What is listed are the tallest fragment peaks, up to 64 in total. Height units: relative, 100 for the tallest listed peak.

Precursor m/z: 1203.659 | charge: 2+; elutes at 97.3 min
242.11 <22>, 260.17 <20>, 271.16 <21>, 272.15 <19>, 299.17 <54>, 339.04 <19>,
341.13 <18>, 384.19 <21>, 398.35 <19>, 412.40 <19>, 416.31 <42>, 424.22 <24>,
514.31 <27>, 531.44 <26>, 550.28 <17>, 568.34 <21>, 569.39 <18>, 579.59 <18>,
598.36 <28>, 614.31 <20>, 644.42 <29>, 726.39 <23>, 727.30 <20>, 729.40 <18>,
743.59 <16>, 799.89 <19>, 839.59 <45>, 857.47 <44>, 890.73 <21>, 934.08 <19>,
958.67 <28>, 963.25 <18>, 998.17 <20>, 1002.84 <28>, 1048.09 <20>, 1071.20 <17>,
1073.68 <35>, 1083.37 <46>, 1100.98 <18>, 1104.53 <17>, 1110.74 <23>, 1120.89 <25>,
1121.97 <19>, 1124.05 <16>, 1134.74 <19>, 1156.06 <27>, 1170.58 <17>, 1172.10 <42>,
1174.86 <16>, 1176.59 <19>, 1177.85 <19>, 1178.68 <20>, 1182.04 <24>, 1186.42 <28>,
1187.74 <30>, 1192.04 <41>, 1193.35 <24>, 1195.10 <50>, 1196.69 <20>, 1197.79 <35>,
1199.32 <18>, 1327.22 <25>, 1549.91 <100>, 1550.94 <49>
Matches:
- IQGIGAGFIPDNLHTDILDGVLK, probability 99%
Modified residues: none; Molecular formula: C109H176N28O33; Calculated monoisotopic mass: 2405.2955 Da; Bonds covered: 10 of 22; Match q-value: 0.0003; Neutral mass: 2405.303 Da; Residues whose order the peaks leave open: I1-Q2, G5-A6, G7-I9, P10-L13, H14-I17, G20-V21, L22-K23
Labelled peaks:
* 242.11 = b2
* 260.17 = y2
* 271.16 = a3
* 299.17 = b3
* 384.19 = a4
* 398.35 = y4-H2O
* 412.40 = b4
* 416.31 = y4
* 514.31 = y5-NH3
* 531.44 = y5
* 644.42 = y6
* 726.39 = b8-H2O
* 839.59 = b9-H2O
* 857.47 = b9
* 934.08 = y17 2+
* 998.17 = y19 2+
* 1083.37 = y21 2+
* 1110.74 = y10
* 1195.10 = precursor-H2O 2+
* 1549.91 = y14
* 1550.94 = y14 iso1

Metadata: The biological source of the sample is Methylorubrum extorquens PA1. Recorded for this sample: strain: PA1; material: bacterial cells; setting: in planta (Arabidopsis thaliana phyllosphere). Digestion was done with trypsin. The spectra come from Orbitrap Fusion, and fragmentation was by HCD. Expect fragment mass errors of up to 0.5 m/z.